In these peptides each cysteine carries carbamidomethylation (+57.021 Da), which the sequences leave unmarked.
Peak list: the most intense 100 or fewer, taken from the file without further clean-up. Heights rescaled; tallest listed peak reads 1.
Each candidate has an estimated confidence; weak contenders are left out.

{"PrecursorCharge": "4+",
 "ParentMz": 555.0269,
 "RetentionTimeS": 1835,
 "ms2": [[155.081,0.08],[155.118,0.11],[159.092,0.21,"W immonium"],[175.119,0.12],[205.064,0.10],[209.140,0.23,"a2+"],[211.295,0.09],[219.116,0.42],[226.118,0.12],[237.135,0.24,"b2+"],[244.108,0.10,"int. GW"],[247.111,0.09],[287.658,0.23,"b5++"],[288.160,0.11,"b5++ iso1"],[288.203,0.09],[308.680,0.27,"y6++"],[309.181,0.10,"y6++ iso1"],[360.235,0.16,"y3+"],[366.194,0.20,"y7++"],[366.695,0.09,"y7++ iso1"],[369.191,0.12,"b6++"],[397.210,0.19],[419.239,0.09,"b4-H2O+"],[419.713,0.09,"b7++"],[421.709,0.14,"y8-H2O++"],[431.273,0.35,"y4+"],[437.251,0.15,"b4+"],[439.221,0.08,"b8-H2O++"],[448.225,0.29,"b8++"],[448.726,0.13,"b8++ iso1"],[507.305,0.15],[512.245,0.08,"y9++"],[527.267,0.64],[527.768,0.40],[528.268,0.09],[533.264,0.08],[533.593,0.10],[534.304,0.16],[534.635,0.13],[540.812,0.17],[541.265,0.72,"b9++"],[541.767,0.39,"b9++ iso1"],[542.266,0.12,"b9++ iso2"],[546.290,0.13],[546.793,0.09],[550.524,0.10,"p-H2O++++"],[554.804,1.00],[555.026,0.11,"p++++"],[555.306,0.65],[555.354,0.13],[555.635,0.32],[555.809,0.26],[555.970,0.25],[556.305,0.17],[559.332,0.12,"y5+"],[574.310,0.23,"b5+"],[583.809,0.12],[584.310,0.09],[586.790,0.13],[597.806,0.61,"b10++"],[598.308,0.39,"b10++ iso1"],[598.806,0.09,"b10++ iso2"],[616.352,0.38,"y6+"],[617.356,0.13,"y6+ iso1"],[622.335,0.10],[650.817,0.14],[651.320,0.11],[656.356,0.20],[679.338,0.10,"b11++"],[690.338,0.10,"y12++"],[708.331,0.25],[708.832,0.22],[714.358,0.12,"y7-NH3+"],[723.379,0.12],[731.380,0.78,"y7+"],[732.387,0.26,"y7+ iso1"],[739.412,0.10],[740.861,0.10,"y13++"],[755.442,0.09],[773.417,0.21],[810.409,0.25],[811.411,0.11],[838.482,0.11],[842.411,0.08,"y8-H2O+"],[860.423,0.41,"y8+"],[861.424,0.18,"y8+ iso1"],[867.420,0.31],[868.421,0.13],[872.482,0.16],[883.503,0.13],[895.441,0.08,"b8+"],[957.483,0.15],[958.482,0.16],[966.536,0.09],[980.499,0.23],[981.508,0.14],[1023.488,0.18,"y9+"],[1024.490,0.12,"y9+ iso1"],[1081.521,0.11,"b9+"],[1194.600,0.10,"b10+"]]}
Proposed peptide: HVTVHYTGWLYEN(+0.98)GQAGRK
Confidence in the match: firm, 99%
Next best: n/a
Molecular formula: C100H145N29O29 | Mass error: +1.0 ppm | Intensity explained: 49% | Cleavages seen: 14 of 18 | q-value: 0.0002 | Measured neutral mass: 2216.078 Da

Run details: Derived from Cupriavidus necator H16. Sample details: strain: H16 (DSM 428); genome: GCA_000009285.2; material: whole cells; setting: chemostat steady state; medium: minimal medium, ammonium limitation (fructose carbon source); dilution rate: 0.20 per hour. Protein cleavage by trypsin. Spectra were recorded on Q Exactive HF using HCD fragmentation.